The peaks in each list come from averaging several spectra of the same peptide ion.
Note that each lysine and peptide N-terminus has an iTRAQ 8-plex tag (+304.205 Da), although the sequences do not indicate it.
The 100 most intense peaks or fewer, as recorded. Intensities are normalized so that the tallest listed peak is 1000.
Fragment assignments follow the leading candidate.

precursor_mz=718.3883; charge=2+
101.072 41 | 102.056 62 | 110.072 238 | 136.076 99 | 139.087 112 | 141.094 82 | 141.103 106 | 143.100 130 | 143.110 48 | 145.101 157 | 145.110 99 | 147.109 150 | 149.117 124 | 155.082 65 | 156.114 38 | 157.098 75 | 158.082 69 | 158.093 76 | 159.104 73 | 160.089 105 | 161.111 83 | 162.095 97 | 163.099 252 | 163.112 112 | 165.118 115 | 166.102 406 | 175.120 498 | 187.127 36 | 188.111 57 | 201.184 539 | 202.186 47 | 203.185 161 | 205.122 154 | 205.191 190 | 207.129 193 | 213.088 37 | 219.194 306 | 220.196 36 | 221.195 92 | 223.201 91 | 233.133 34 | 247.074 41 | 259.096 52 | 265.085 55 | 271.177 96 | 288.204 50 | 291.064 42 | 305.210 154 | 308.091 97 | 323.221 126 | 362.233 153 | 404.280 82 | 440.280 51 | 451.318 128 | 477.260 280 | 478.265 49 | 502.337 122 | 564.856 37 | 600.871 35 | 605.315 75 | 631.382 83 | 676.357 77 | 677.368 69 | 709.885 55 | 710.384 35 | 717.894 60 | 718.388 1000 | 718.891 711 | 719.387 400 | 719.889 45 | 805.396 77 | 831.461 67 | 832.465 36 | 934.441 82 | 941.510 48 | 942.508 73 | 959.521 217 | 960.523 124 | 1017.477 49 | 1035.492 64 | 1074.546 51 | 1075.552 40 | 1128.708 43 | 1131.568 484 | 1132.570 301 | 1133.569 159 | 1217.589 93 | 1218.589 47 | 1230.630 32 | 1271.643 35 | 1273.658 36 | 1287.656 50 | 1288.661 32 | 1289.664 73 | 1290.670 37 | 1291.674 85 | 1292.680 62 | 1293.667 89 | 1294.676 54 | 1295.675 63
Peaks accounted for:
| m/z | ion |
|---|---|
| 175.120 | y1 +R |
| 288.204 | y2 +L |
| 502.337 | y4 +TI |
| 631.382 | y5 +E |
| 831.461 | y7 +AE |
| 959.521 | y8 +Q |
| 1074.546 | y9 +D |
| 362.233 | b1 +G |
| 477.260 | b2 +D |
| 605.315 | b3 +Q |
| 676.357 | b4 +A |
| 805.396 | b5 +E |
| 934.441 | b6 +E |
| 1035.492 | b7 +T |
| 158.093 | y1-NH3 |
| 271.177 | y2-NH3 |
| 941.510 | y8-H2O |
| 1017.477 | b7-H2O |
| 1131.568 | b8-NH3 |
| 709.885 | parent-NH3++ |
| 718.388 | parent++ |
| 101.072 | Imm-Q |
| 102.056 | Imm-E |
| 305.210 | cleaved tag |
| 478.265 | b2 iso1 |
| 677.368 | b4 iso1 |
| 710.384 | parent-NH3++ iso1 |
| 718.891 | parent++ iso1 |
| 719.387 | parent++ iso2 |
| 719.889 | parent++ iso3 |
| 832.465 | y7 iso1 |
| 960.523 | y8 iso1 |
| 1075.552 | y9 iso1 |
| 1132.570 | b8-NH3 iso1 |
| 1133.569 | b8-NH3 iso2 |
Best match: GDQAEETILR
Certainty: 99%
Runners-up: nothing close
Modified residues: only the fixed ones
Monoisotopic mass: 1434.7621 Da
Explained intensity: 48%
Bond coverage: 9 of 9

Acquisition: The sample was sourced from Escherichia coli. Spectra were acquired by HCD fragmentation.